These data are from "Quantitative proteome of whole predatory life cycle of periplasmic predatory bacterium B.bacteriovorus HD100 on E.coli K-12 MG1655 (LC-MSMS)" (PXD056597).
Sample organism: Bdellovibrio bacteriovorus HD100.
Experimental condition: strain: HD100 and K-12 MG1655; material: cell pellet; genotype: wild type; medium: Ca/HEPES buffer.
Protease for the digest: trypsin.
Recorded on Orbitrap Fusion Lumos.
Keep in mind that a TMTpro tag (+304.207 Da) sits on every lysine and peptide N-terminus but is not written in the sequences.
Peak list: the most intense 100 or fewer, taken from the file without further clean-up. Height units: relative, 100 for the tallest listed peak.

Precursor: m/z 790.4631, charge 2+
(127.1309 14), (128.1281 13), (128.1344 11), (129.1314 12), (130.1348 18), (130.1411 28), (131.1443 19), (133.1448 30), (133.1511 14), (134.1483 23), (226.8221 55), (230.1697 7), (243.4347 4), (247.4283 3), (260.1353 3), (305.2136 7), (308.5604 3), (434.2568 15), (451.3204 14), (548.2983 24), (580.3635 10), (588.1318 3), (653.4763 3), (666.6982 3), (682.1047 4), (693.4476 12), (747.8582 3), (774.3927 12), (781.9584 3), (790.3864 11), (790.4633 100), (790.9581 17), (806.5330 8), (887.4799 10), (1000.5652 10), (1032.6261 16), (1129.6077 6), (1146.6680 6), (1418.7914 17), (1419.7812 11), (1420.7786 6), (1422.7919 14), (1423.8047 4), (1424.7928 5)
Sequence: ENPEILEK
Confidence: firm, 99%
Molecular formula: C58[13C]14H120N12[15N]4O22 | Theoretical neutral mass: 1578.9114 Da | Precursor error: +0.1 ppm | Intensity explained: 73% | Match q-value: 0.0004 | Source protein: DNA 3'-5' helicase (B9G79_12210, A0A1Z3N9X7) | Species: Bdellovibrio bacteriovorus | Precursor neutral mass: 1578.912 Da | Order not fixed by the main ion series: P3-E4
What each peak is:
451.3204 → y_1+
580.3635 → y_2+
693.4476 → y_3+
806.5330 → y_4+
1032.6261 → y_6+
1146.6680 → y_7+
434.2568 → b_1+
548.2983 → b_2+
774.3927 → b_4+
887.4799 → b_5+
1000.5652 → b_6+
1129.6077 → b_7+
790.4633 → p++
305.2136 → tag ion
127.1309 → reporter
128.1281 → reporter
128.1344 → reporter
129.1314 → reporter
130.1348 → reporter
130.1411 → reporter
131.1443 → reporter
133.1448 → reporter
133.1511 → reporter
134.1483 → reporter
790.9581 → p++ M+1